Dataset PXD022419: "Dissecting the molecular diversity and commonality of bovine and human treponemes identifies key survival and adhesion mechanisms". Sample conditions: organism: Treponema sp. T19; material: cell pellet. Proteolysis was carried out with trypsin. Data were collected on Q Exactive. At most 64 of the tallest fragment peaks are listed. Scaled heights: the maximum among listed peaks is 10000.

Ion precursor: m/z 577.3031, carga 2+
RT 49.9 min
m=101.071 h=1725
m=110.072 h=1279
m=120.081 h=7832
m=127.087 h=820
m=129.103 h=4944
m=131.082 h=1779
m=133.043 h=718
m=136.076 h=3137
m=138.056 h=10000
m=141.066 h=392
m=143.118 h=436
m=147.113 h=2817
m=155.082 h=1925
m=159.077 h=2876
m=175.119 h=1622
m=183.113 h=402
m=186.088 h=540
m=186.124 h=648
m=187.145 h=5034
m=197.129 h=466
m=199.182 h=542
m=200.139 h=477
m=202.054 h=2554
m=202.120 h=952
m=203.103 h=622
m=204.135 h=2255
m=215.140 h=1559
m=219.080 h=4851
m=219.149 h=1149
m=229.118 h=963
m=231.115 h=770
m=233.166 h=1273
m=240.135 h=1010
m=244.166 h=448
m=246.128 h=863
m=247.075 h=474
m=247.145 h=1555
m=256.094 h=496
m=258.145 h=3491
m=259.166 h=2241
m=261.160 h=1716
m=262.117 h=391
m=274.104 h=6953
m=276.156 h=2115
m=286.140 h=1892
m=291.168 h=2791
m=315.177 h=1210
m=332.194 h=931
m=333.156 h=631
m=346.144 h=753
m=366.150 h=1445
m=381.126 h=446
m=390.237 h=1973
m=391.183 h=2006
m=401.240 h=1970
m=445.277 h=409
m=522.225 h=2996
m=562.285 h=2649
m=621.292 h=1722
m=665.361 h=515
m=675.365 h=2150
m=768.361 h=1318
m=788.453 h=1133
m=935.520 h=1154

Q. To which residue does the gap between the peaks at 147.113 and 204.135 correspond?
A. The step is 57.022; glycine (G) has residue mass 57.021 and matches it.

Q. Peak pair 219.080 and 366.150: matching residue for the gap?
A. The distance between the peaks is 147.070, which fits the residue mass of phenylalanine (F), 147.068.

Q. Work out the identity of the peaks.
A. y1 +K at 147.113, y2 +G at 204.135, y3 +S at 291.168, y4 +V at 390.237, y6 +GD at 562.285, y7 +I at 675.365, y8 +L at 788.453, y9 +F at 935.520, b2 +AM(ox) at 219.080, b3 +F at 366.150, y1-H2O at 129.103, y2-H2O at 186.124, b2-CH4SO at 155.082, int. IGD at 286.140, immonium F at 120.081

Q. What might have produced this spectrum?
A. AM(ox)FLIGDVSGK, probability 0.99
Likely co-fragmented peptide: TGDLFVMDEK, 2+, precursor 577.78. Ions: b2 at 159.077, b3 at 274.104, y2 at 276.156, y3 at 391.183, y4 at 522.225, y5 at 621.292, y6 at 768.361